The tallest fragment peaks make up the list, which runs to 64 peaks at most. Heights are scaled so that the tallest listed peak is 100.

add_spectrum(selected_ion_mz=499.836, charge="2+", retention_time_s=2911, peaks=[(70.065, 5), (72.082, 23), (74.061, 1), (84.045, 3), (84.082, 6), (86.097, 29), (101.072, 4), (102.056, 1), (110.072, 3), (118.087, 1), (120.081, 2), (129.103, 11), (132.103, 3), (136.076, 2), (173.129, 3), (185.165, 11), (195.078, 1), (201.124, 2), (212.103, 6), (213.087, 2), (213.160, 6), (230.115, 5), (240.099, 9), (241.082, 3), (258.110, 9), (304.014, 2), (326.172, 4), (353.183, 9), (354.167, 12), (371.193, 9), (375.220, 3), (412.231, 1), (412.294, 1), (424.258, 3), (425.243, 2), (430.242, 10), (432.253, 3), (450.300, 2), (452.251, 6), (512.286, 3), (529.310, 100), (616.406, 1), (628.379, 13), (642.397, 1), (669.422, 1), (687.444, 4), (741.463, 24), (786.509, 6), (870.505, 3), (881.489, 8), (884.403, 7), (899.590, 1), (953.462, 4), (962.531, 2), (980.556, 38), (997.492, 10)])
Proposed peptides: {"VLVAKIEKV": 0.99}
Chemical formula: C47H87N11O12 | Matched intensity: 22% | Bonds covered: 6 of 8 | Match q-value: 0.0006 | From protein: Dedicator of cytokinesis protein 10 (DOCK10, Q96BY6) | Protein's organism: Homo sapiens | Observed mass: 997.657 Da
Peak identities:
* 86.10 = imm L/I
* 72.08 = imm V
* 185.17 = a2
* 786.51 = y7
* 84.08 = imm K-NH3
* 213.16 = b2
* 687.44 = y6
* 84.05 = imm E-H2O
* 375.22 = y3
* 450.30 = y8++
* 102.06 = imm E
* 118.09 = y1
* 669.42 = y6-H2O
* 899.59 = y8
* 616.41 = y5
Likely interfering peptide: QELVPASRV, charge 2, m/z 499.79; its peaks: b2 258.11, b3 371.19, y5 529.31, y6 628.38, y7 741.46, y8 870.51, b8 881.49

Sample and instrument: Organism of origin: Homo sapiens. Sample conditions: extract: MHC class I immunoprecipitated peptides. The spectra come from peptides that were not subjected to protease digestion. Tandem mass spectra were obtained on orbitrap.